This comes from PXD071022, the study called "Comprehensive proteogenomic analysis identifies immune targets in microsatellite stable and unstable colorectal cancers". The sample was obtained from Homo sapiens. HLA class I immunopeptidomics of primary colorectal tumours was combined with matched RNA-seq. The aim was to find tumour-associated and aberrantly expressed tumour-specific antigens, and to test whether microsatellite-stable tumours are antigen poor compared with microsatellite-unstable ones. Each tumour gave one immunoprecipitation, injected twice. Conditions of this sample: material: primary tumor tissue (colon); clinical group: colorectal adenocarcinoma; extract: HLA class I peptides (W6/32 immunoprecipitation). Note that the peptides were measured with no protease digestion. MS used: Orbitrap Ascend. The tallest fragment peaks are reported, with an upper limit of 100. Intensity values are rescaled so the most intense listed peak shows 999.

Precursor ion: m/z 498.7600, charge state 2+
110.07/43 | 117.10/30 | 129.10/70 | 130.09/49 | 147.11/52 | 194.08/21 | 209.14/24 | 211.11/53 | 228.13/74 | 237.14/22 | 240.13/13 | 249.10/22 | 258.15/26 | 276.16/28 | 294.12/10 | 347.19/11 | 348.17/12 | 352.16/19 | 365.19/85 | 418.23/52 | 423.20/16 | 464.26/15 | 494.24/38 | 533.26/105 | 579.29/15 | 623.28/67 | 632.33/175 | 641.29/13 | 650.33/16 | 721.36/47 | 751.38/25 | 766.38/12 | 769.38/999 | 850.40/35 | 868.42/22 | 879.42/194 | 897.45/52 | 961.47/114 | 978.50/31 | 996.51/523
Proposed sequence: QVVHDANTL
Certainty: likely
Competing matches: QVHVDANTL - long shot
Measured neutral mass: 995.505 Da
Assigned peaks for the leading candidate: 110.07 immonium H, 209.14 internal-VH-CO, 211.11 b2-NH3, 228.13 b2, 237.14 internal-VH, 352.16 internal-VHD, 418.23 y4, 423.20 internal-VHDA, 464.26 b4, 533.26 y5, 579.29 b5, 650.33 b6, 751.38 y7-H2O, 769.38 y7, 996.51 prec
Probable second peptide in the scan: NLHEDIQK (2+), giving 147.11 y1, 365.19 b3, 494.24 b4, 632.33 y5, 850.40 b7